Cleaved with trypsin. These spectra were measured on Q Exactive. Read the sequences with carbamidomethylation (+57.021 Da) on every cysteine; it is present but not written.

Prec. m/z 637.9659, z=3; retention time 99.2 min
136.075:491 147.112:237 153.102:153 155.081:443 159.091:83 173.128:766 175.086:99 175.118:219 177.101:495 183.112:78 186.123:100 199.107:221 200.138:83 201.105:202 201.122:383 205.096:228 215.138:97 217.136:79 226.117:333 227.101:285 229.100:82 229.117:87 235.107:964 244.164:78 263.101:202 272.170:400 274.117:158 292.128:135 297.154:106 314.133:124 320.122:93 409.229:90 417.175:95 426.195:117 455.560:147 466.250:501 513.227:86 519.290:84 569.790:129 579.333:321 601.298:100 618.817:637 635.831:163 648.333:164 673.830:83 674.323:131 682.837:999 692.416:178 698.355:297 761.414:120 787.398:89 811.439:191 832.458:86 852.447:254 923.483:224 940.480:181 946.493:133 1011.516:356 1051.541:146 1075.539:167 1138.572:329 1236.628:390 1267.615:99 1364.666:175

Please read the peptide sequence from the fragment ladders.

The precursor is at m/z 637.9659, its charge is 3+, and its neutral mass is 1910.876 Da.

y series, read from the C-terminus, beginning at water plus a proton (19.018):
y1 175.118: +156.100 = R
y2 272.170: +97.052 = P
y3 409.229: +137.059 = H
y4 466.250: +57.021 = G
y5 579.333: +113.083 = L/I
y6 692.416: +113.083 = L/I
y7 852.447: +160.031 = C(+57.02)
y8 923.483: +71.036 = A
y? 1051.541: +128.058 = a gap (could be Q, or A + G, in either order)
y? 1138.572: +87.031 = S
y? 1267.615: +129.043 = E
y? 1364.666: +97.051 = P
MH+ exceeds the last y ion by 547.22, corresponding to unidentified residues

b series (read from the N-terminus; start 1.007, a proton):
b2 263.101: +262.094 = a gap (could be D + F, or M + M, in either order)
b3 320.122: +57.021 = G
b4 417.175: +97.053 = P

b 417.175 plus y 1364.666 differs from the neutral mass plus two protons by 131.05 = M

Reading, N- to C-terminus: <gap 262.094>GPMPES<gap 128.058>ACLLGHPR (unresolved stretches are given as masses). L stands for leucine or isoleucine, which have the same mass.

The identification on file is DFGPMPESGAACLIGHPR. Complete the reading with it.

The gap of 262.094 is DF, calculated 262.095.
The gap of 128.058 is GA, calculated 128.059.
Whole peptide: calculated 1910.877 Da, measured 1910.876.

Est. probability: 99%
Labelled peaks:
y1 175.118
a2 235.107
b2 263.101
y2 272.170
a3 292.128
internal PES 314.133
b3 320.122
y3 409.229
b4 417.175
y4 466.250
internal PESGAA 513.227
y11^2+ 569.790
y5 579.333
y13-H2O^2+ 673.830
y13-NH3^2+ 674.323
y13^2+ 682.837
y6 692.416
y7 852.447
y8 923.483
y10 1051.541
y11 1138.572
y12 1267.615
y13 1364.666
Further peaks fit a co-eluting peptide: GFSLDGVPQAEISGEHLR, charge 3, m/z 637.99; its peaks: b2 205.096, y6 698.355, y7 811.439, y8 940.480, y9 1011.516, y11 1236.628